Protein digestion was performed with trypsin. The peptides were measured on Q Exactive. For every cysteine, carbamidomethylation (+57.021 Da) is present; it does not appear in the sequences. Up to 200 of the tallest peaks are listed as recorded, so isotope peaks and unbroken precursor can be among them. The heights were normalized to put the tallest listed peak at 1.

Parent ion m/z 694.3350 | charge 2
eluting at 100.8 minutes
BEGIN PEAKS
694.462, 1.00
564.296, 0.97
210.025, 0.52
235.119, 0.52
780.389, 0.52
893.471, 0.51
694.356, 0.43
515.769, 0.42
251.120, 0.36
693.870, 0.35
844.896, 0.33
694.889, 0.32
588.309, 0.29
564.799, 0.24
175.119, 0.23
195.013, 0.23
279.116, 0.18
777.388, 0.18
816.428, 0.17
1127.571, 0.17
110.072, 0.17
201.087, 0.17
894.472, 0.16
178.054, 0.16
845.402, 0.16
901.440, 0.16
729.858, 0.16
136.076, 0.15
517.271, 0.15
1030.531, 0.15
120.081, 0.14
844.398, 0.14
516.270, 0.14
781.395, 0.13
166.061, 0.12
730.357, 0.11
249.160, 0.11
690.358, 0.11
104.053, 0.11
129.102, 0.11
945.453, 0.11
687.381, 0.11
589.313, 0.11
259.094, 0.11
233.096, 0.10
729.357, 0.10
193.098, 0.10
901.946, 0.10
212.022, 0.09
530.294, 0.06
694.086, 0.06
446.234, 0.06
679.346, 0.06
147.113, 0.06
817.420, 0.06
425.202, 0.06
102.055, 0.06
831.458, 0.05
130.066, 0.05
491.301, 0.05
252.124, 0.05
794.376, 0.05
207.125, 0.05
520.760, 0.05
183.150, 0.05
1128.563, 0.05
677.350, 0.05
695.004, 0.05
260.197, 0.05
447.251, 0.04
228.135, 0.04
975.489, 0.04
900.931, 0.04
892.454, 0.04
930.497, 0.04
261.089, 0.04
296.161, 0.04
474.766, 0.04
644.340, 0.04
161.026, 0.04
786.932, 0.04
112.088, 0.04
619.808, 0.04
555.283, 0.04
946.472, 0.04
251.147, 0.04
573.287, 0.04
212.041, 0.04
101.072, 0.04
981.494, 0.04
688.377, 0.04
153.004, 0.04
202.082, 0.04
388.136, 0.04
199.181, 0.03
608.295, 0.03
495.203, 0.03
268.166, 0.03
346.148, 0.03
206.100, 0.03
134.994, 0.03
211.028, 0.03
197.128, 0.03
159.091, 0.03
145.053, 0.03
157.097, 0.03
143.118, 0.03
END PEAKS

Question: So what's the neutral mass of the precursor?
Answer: 1386.655 Da, found by subtracting 1.00728 from the m/z and multiplying the difference by 2.

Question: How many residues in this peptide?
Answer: The peptide is 11 residues long.

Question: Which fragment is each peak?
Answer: y1 175.119; y5 679.346; y6 780.389; y7 893.471; y8 1030.531; y8²⁺ 515.769; y9²⁺ 564.296; b2 261.089; b4 495.203; y10-H2O²⁺ 619.808; a2 233.096; imm(E) 102.055; imm(M) 104.053; imm(H) 110.072; imm(R-NH3) 112.088; imm(F) 120.081; y8²⁺ M+1 516.270; y9²⁺ M+1 564.799; y6 M+1 781.395; y7 M+1 894.472

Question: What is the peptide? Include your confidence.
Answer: MEPHITDEFLR
Match confidence: confident

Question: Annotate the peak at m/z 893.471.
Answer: The peak at m/z 893.471 is the ion y7, which here means the last 7 residues (ITDEFLR), charge 1+.

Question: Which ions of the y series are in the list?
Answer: y1, y5, y6, y7, y8 and y9.

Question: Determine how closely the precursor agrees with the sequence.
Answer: Calculated m/z 694.3374 implies an error of -3.4 ppm.

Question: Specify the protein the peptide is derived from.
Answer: Heme/hemoglobin uptake outer membrane receptor PhuR (phuR, Q9HV88), residues 456 to 466.